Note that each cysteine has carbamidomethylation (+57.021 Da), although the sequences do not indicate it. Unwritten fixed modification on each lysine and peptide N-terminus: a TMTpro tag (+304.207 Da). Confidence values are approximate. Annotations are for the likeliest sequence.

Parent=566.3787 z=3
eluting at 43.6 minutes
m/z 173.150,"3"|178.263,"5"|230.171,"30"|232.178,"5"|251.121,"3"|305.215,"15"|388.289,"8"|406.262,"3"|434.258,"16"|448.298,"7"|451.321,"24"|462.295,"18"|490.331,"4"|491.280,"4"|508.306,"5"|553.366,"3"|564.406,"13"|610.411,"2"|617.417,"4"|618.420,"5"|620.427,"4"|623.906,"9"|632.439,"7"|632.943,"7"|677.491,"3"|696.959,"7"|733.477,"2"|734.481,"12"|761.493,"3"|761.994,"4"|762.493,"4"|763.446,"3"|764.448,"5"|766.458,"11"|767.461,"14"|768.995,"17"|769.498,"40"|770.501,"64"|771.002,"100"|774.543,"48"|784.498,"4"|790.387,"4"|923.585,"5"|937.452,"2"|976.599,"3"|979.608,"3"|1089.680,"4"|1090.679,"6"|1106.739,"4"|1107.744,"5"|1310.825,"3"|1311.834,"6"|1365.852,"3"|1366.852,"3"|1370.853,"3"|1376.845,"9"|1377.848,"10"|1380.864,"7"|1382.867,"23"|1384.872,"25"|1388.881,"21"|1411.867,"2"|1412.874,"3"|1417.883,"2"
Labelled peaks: 451.321 y1 +K, 564.406 y2 +L, 677.491 y3 +L, 774.543 y4 +P, 632.439 y6^2 +GK, 434.258 b1 +E, 491.280 b2 +G, 923.585 b3 +K, 462.295 b3^2, 623.906 b6^2 +PLL, 406.262 a1, 305.215 whole tag, 632.943 y6^2+i
Candidate: EGKPLLK
Probability correct: 0.99
Lower-ranked matches: none found
Modifications: only the fixed ones | Molecular formula: C60[13C]21H140N12[15N]6O19 | Theoretical neutral mass: 1696.1069 Da | Mass error: +4.4 ppm | Share of listed intensity explained: 25% | Cleavages seen: 6 of 6 | Protein's organism: Mus musculus | Measured neutral mass: 1696.114 Da

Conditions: The sample material stems from Mus musculus. Conditions of this sample: material: heart. The protein sample was treated with trypsin for digestion. The peptide ions were fragmented by HCD; the mass spectrometer was Orbitrap Fusion Lumos.